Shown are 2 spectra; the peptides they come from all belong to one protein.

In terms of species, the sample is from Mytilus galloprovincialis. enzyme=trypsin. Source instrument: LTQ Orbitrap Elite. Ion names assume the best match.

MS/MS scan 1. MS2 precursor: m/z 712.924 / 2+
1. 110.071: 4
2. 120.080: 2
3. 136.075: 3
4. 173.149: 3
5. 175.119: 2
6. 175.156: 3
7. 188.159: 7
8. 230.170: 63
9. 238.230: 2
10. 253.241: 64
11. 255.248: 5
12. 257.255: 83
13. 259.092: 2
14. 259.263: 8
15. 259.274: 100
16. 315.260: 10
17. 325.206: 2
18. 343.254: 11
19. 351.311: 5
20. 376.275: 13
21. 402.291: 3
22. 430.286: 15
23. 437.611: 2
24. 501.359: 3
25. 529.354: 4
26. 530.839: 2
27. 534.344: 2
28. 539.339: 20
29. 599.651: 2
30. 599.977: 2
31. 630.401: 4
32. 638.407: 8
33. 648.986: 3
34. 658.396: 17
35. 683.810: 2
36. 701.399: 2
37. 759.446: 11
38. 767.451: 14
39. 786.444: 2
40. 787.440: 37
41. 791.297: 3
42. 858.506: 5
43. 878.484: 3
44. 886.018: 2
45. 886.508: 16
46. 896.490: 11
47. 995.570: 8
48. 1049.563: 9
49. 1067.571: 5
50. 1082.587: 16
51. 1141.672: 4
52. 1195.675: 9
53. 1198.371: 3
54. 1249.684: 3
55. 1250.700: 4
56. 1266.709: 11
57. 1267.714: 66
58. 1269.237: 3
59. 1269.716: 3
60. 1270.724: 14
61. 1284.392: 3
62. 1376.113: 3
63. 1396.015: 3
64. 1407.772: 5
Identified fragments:
| m/z | ion |
|---|---|
| 376.275 | y1 +K[TMT6plex] |
| 539.339 | y2 +Y |
| 638.407 | y3 +V |
| 767.451 | y4 +E |
| 896.490 | y5 +E |
| 1082.587 | y7 +SV |
| 343.254 | b1 +[TMT6plex]-L |
| 430.286 | b2 +S |
| 529.354 | b3 +V |
| 658.396 | b4 +E |
| 787.440 | b5 +E |
| 886.508 | b6 +V |
| 1049.563 | b7 +Y |
| 878.484 | y5-H2O |
| 315.260 | a1 |
| 402.291 | a2 |
| 501.359 | a3 |
| 630.401 | a4 |
| 759.446 | a5 |
| 858.506 | a6 |
| 136.075 | Y immonium |
| 230.170 | tag ion |
Interpretation: [TMT6plex]-LSVEEVYK[TMT6plex] [99%]

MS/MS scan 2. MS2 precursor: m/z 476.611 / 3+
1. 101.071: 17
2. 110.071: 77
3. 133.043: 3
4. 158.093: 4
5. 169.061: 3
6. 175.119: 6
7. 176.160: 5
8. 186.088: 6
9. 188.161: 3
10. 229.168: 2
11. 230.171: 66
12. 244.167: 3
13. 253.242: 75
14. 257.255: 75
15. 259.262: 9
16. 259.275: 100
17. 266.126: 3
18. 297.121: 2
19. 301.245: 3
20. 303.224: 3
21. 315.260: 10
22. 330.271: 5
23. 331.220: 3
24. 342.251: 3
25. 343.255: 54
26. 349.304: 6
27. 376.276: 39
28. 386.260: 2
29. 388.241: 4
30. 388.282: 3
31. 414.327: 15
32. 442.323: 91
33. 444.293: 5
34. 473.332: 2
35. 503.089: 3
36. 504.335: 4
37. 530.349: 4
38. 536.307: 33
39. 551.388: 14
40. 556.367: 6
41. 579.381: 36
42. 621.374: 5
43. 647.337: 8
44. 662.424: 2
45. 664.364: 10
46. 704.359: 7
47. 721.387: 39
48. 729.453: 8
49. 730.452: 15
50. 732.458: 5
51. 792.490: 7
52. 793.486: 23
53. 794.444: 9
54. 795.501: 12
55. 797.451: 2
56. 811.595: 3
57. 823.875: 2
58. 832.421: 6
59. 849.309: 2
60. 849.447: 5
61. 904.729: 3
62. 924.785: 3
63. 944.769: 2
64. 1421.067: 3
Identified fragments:
| m/z | ion |
|---|---|
| 376.276 | y1 +K[TMT6plex] |
| 536.307 | y2 +C[Carbamidomethyl] |
| 664.364 | y3 +Q |
| 721.387 | y4 +G |
| 849.447 | y5 +Q |
| 343.255 | b1 +[TMT6plex]-L |
| 442.323 | b2 +V |
| 579.381 | b3 +H |
| 647.337 | y3-NH3 |
| 704.359 | y4-NH3 |
| 832.421 | y5-NH3 |
| 315.260 | a1 |
| 414.327 | a2 |
| 551.388 | a3 |
| 158.093 | QG-CO internal |
| 186.088 | QG internal |
| 266.126 | HQ internal |
| 101.071 | Q immonium |
| 110.071 | H immonium |
| 133.043 | C(cam) immonium |
| 230.171 | tag ion |
Interpretation: [TMT6plex]-LVHQGQC[Carbamidomethyl]K[TMT6plex] [99%]

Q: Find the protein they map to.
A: Isoleucine--tRNA ligase, cytoplasmic (MGAL_10B019699, A0A8B6DZ60).

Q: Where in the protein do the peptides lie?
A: LVHQGQCK (388-395), LSVEEVYK (1225-1232).

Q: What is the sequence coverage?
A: 16 of 1274 residues, which is 1%.